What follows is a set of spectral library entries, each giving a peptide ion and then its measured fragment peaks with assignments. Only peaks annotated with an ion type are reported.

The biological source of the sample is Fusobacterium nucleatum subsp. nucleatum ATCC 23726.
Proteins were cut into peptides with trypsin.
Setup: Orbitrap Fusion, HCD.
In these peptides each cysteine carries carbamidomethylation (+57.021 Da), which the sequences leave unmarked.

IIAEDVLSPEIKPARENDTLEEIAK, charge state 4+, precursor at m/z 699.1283
[
199.181: 100 <a2>
977.020: 63 <y17^2+>
316.115: 58 <int(AED)>
1020.536: 40 <y18^2+>
227.176: 33 <b2>
664.353: 27 <b18^3+>
218.150: 22 <y2>
1077.077: 19 <y19^2+>
743.383: 19 <y13^2+>
651.683: 17 <y17^3+>
415.184: 16 <int(AEDV)>
201.124: 15 <y2-17>
1485.758: 14 <y13>
314.135: 14 <int(SPE)>
863.973: 14 <y15^2+>
340.187: 10 <int(PEI)>
807.430: 10 <y14^2+>
344.146: 9 <int(EDV)>
803.449: 9 <y7>
460.278: 9 <y4>
331.235: 9 <y3>
298.177: 8 <int(LSP)>
200.140: 8 <y2-18>
968.508: 8 <y17-17^2+>
328.187: 7 <int(DVL)>
427.221: 7 <int(LSPE)>
928.494: 7 <y16^2+>
1184.127: 7 <y21^2+>
]
Conf.: very strong

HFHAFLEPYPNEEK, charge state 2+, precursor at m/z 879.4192
[
616.295: 100 <y5>
285.135: 70 <b2>
404.184: 61 <b3-18>
257.140: 47 <a2>
876.412: 46 <y7>
341.147: 30 <int(PNE)>
356.173: 26 <int(FHA)>
470.190: 23 <int(PNEE)>
882.428: 22 <b7>
209.104: 22 <int(HA)>
212.103: 22 <int(PN)>
387.188: 17 <y3-18>
640.301: 16 <b5>
753.385: 13 <b6>
493.232: 13 <b4>
147.113: 11 <y1>
276.156: 10 <y2>
599.270: 10 <y5-17>
779.359: 10 <y6>
519.242: 9 <y4>
1265.607: 9 <y10>
469.257: 9 <int(HAFL)>
987.445: 8 <y8-18>
1336.645: 8 <y11>
1142.544: 8 <b9>
422.195: 8 <b3>
1474.707: 8 <y12 13C>
612.306: 8 <a5>
1473.703: 7 <y12>
181.109: 7 <int(HA-28)>
233.129: 7 <int(PY-28)>
490.244: 6 <b8^2+>
1005.459: 6 <y8>
1118.538: 6 <y9>
601.264: 6 <int(PYPNE)>
261.124: 5 <int(PY)>
1114.549: 5 <a9>
244.093: 5 <int(NE)>
725.391: 5 <a6>
854.433: 5 <a7>
502.216: 5 <y4-17>
267.125: 5 <b2-18>
259.093: 4 <int(EE)>
373.136: 4 <int(NEE)>
730.307: 4 <int(PYPNEE)>
864.418: 4 <b7-18>
503.242: 3 <int(FHAF)>
184.108: 3 <int(PN-28)>
261.160: 3 <int(FL)>
737.359: 3 <y12^2+>
243.134: 3 <int(LE)>
1124.534: 3 <b9-18>
]
Conf.: very strong

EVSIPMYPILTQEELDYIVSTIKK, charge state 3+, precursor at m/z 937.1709
[
298.140: 100 <b3-18>
229.101: 76 <int(PM)>
201.124: 70 <a2>
392.165: 45 <int(PMY)>
201.106: 43 <int(PM-28)>
211.108: 42 <b2-18>
316.151: 36 <b3>
229.119: 33 <b2>
211.144: 31 <int(IP)>
1666.891: 25 <y14>
576.373: 25 <y5>
183.149: 25 <int(IP-28)>
675.441: 24 <y6>
602.302: 21 <int(PMYPI)>
324.229: 20 <int(PIL)>
951.589: 19 <y8>
996.061: 18 <y17^2+ 13C>
715.385: 18 <int(PMYPIL)>
489.217: 17 <int(PMYP)>
1066.617: 14 <y9>
275.208: 14 <y2>
1991.114: 14 <y17 13C>
1437.784: 13 <y12>
995.561: 13 <y17^2+>
1308.743: 12 <y11>
1179.699: 12 <y10>
411.225: 12 <b4-18>
1779.978: 12 <y15>
788.524: 11 <y7>
1565.842: 9 <y13>
374.208: 9 <int(YPI)>
1990.107: 8 <y17>
1548.819: 8 <y13-17>
489.340: 7 <y4>
425.277: 7 <int(PILT)>
401.240: 6 <int(IVST)>
261.124: 6 <int(YP)>
682.377: 5 <int(PILTQE)>
553.334: 5 <int(PILTQ)>
388.293: 5 <y3>
242.187: 5 <int(IK)>
215.139: 4 <int(LT)>
987.054: 4 <y17-17^2+>
233.129: 4 <int(YP-28)>
890.490: 4 <y15^2+>
1077.090: 4 <y18^2+>
488.200: 4 <int(TQEE)>
359.158: 3 <int(TQE)>
487.293: 3 <int(YPIL)>
505.251: 3 <int(IPMY)>
258.108: 3 <int(QE)>
279.098: 3 <int(DY)>
]
Conf.: very strong

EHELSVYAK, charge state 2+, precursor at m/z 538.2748
[
147.113: 100 <y1>
129.102: 98 <y1-18>
249.099: 91 <b2-18>
136.076: 76 <immonium Y>
267.109: 73 <b2>
130.086: 56 <y1-17>
378.142: 55 <b3-18>
218.150: 49 <y2>
381.214: 43 <y3>
396.152: 37 <b3>
809.443: 31 <y7>
578.258: 31 <b5-18>
110.071: 30 <immonium H>
680.399: 24 <y6>
491.226: 24 <b4-18>
567.315: 23 <y5>
473.754: 21 <y8^2+>
677.327: 20 <b6-18>
187.108: 18 <int(SV)>
225.124: 16 <int(EL-18)>
239.114: 14 <a2>
312.156: 13 <int(ELS-18)>
200.140: 12 <y2-18>
596.269: 11 <b5>
509.237: 10 <b4>
350.172: 10 <int(SVY)>
480.283: 10 <y4>
201.124: 9 <y2-17>
695.337: 9 <b6>
282.182: 8 <int(LSV-18)>
330.167: 7 <int(ELS)>
529.271: 7 <p-18^2+>
791.432: 6 <y7-18>
207.113: 5 <int(YA-28)>
243.134: 5 <int(EL)>
215.139: 4 <int(EL-28)>
235.108: 4 <int(YA)>
362.182: 4 <int(HEL-18)>
380.195: 4 <int(HEL)>
300.193: 4 <int(LSV)>
421.209: 4 <int(SVYA)>
]
Conf.: very strong

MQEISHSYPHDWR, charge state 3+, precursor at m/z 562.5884
[
361.199: 100 <y2>
710.339: 53 <y5>
960.435: 35 <y7>
225.099: 19 <int(SH)>
873.403: 19 <y6>
260.107: 14 <b2>
175.119: 11 <y1>
243.080: 9 <b2-17>
476.227: 9 <y3>
613.286: 8 <y4>
355.673: 8 <y5^2+>
1184.526: 8 <y9>
235.120: 7 <int(PH)>
350.147: 7 <int(PHD)>
307.147: 6 <y4^2+>
258.109: 6 <int(QE)>
389.150: 6 <b3>
312.131: 6 <int(SHS)>
197.104: 6 <int(SH-28)>
1097.494: 5 <y8>
693.313: 5 <y5-17>
549.251: 5 <y8^2+>
344.173: 5 <y2-17>
294.121: 5 <int(SHS-18)>
592.767: 4 <y9^2+>
253.094: 4 <int(HD)>
223.108: 4 <int(SY-28)>
201.124: 3 <int(IS)>
769.349: 3 <y12-17^2+>
240.098: 3 <int(QE-18)>
183.113: 3 <int(IS-18)>
230.114: 3 <int(QE-28)>
942.425: 3 <y7-18>
207.088: 3 <int(SH-18)>
251.103: 3 <int(SY)>
540.246: 3 <y8-18^2+>
709.302: 3 <b6-17>
388.163: 2 <int(HSY)>
475.195: 2 <int(SHSY)>
583.762: 2 <y9-18^2+>
]
Conf.: very strong